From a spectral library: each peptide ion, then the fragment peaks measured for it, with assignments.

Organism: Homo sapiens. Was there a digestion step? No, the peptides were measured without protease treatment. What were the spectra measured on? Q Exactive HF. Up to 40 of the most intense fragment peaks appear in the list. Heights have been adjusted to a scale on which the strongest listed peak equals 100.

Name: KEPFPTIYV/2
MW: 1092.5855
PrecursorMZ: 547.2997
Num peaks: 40
118.0866 8 y1
120.0811 3 immonium F
129.1026 5
136.0761 55 immonium Y
173.1290 2
235.1447 2
240.1349 4 b2-18
245.1291 3 int PF
249.1604 2 int IY-28
258.1455 3 b2
264.1237 4
277.1555 2 int IY
281.1505 46 y2
294.1820 3 int PTI-18
312.1927 4 int PTI
425.2195 3
443.2302 4 int PFPT
502.2675 10 b4
528.3195 2
538.3040 7
551.3206 2
552.3047 2
556.3146 8 int PFPTI
569.3311 14
592.3359 5 y5
682.3582 32 b6-18
685.3576 3
700.3688 26 b6
719.3788 3 int PFPTIY
732.3953 4
745.4234 4
767.4485 3
769.4272 4
785.4581 13 a7
795.4427 23 b7-18
813.4529 100 b7
836.4580 2 y7
948.5217 3 a8
958.5056 4 b8-18
976.5164 26 b8
Estimated confidence: high, 99%